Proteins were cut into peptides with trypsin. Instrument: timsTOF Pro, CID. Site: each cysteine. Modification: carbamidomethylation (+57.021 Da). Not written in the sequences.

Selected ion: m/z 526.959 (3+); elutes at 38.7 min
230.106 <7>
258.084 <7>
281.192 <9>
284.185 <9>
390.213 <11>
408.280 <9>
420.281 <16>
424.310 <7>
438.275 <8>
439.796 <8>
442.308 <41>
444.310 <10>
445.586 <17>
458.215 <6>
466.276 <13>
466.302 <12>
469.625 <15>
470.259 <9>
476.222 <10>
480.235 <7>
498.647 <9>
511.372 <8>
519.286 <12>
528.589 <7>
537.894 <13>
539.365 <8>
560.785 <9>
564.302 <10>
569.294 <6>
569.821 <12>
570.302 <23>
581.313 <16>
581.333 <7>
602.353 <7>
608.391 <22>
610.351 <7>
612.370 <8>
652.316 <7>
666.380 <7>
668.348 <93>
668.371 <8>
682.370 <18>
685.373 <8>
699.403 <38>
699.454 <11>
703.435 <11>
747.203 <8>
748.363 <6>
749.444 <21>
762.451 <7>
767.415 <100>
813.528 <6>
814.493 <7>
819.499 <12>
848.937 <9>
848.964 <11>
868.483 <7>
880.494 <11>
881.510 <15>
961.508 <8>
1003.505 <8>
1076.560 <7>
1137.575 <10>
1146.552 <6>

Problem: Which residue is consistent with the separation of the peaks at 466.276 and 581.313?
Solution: With a residue mass of 115.027, aspartate (D) matches the gap of 115.037.

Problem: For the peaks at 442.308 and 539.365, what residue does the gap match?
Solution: Peak-to-peak difference 97.057; matches proline (P), residue mass 97.053.

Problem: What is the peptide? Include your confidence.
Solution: KLSIPCIVSDYKR (very high)

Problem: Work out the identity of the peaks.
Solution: 442.308 b4 | 458.215 internal-SIPC | 466.276 y3 | 539.365 b5 | 560.785 y9-NH3++ | 569.294 y9++ | 581.313 y4 | 668.348 y5 | 682.370 b6-NH3 | 699.403 b6 | 767.415 y6 | 880.494 y7 | 1137.575 y9